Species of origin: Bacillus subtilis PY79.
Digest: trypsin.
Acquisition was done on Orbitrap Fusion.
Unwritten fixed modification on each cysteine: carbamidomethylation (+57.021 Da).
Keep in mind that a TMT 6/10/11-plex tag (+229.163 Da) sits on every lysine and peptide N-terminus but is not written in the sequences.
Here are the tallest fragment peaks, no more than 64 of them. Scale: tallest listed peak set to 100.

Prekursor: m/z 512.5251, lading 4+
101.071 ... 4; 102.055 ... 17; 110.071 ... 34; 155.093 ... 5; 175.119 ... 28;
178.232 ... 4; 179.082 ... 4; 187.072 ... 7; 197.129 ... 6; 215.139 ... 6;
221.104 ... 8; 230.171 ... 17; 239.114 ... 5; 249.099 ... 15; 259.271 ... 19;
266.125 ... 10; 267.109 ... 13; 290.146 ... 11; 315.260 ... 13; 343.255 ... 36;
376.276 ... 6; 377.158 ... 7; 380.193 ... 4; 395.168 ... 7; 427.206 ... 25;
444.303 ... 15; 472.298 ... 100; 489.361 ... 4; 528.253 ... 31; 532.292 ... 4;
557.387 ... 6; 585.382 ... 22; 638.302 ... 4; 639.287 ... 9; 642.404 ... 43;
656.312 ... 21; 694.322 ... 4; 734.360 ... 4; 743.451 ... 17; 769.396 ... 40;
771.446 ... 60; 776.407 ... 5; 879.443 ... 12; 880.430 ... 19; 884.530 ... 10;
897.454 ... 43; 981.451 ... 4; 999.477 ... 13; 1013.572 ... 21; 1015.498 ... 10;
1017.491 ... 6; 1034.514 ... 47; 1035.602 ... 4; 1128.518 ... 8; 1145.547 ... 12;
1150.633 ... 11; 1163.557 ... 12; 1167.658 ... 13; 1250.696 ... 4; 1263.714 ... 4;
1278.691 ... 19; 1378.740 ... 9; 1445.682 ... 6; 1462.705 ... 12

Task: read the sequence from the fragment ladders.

The precursor ion (m/z 512.5251, charge 4+) has a neutral mass of 2046.071 Da.

We read the y series from the C-terminus, starting from water plus a proton (19.018):
y1 175.119: +156.101 = R
y2 290.146: +115.027 = D
y3 427.206: +137.060 = H
y4 528.253: +101.047 = T
y5 656.312: +128.059 = Q
y6 769.396: +113.084 = L/I
y7 897.454: +128.058 = Q
y8 1034.514: +137.060 = H
y9 1163.557: +129.043 = E
y ion 1462.705: +299.148 = a gap that could be L/I + W
Subtract the last y ion from the whole peptide (MH+): 584.37 = unidentified residues

Beginning at a proton (1.007), read the b ions from the N-terminus:
b1 343.255: +342.248 = L/I with the terminal +229.16
b2 472.298: +129.043 = E
b3 585.382: +113.084 = L/I
b4 642.404: +57.022 = G
b5 771.446: +129.042 = E
b6 884.530: +113.084 = L/I
b7 1013.572: +129.042 = E
b8 1150.633: +137.061 = H
b9 1278.691: +128.058 = Q

Calculated mass 2046.070 Da; matched peptide IELGEIEHQLQTHDR. The steps do not tell L from I, so the letters chosen there are not shown by the ladders.

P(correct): 99%
Ion assignments: {"imm Q": 101.071, "imm E": 102.055, "imm H": 110.071, "y1": 175.119, "int(GE)": 187.072, "int(TH-H2O)": 221.104, "whole tag": 230.171, "int(TH)": 239.114, "int(EH-H2O)": 249.099, "int(HQ)": 266.125, "int(EH)": 267.109, "y2": 290.146, "a1": 315.260, "b1": 343.255, "int(EHQ-H2O)": 377.158, "int(IEH)": 380.193, "int(EHQ)": 395.168, "y3": 427.206, "a2": 444.303, "b2": 472.298, "y4": 528.253, "a3": 557.387, "b3": 585.382, "y5-H2O": 638.302, "y5-NH3": 639.287, "b4": 642.404, "y5": 656.312, "a5": 743.451, "y6": 769.396, "b5": 771.446, "y7-H2O": 879.443, "y7-NH3": 880.430, "b6": 884.530, "y7": 897.454, "b7": 1013.572, "y8-NH3": 1017.491, "y8": 1034.514, "y9-H2O": 1145.547, "b8": 1150.633, "y9": 1163.557, "a9": 1250.696, "b9": 1278.691, "y12-NH3": 1445.682, "y12": 1462.705}